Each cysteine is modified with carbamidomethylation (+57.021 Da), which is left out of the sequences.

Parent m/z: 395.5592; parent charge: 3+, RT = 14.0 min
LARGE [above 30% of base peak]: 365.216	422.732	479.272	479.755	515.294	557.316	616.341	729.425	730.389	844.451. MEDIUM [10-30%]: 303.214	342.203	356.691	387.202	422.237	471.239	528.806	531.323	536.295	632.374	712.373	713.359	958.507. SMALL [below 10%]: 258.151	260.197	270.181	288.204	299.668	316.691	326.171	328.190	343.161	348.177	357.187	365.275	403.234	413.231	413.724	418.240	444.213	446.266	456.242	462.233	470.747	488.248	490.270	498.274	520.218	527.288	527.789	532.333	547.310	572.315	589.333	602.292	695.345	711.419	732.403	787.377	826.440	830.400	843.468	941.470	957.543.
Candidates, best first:
  AGVIDPTKVER 0.99
Modified residues: none | Chemical formula: C51H89N15O17 | Theoretical neutral mass: 1183.6561 Da | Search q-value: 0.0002 | Source protein: Chaperonin GroEL 1 (groEL1, Q1D3Y5) | Protein positions: 490-500 | Measured neutral mass: 1183.656 Da | Order taken from the database: V9-R11
Marked peaks:
365.216  y6²⁺
729.425  y6
422.732  y7²⁺
844.451  y7
557.316  y10²⁺
479.272  y8²⁺
632.374  y5
531.323  y4
528.806  y9²⁺
957.543  y8
403.234  y3
413.724  y7-H2O²⁺
826.440  y7-H2O
456.242  b5
316.691  y5²⁺
326.171  int IDP
711.419  y6-H2O
270.181  int GVI
Further peaks fit a co-eluting peptide: IIDINTPDRK (3+, m/z 395.56): y2 303.214, b3 342.203, y3 418.240, y4 515.294, y5 616.341, y7 843.468

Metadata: The origin of the sample is Myxococcus xanthus. Conditions of this sample: material: cells; treatment: biotin 100 µM and cephalexin 35 µg/ml; time: 4 h; medium: 1% CTT liquid medium; extract: streptavidin enrichment of biotinylated proteins, on-bead tryptic digest. Enzymatic digestion was performed using trypsin. The mass spectrometer used was Orbitrap Exploris 480, with HCD as the fragmentation method.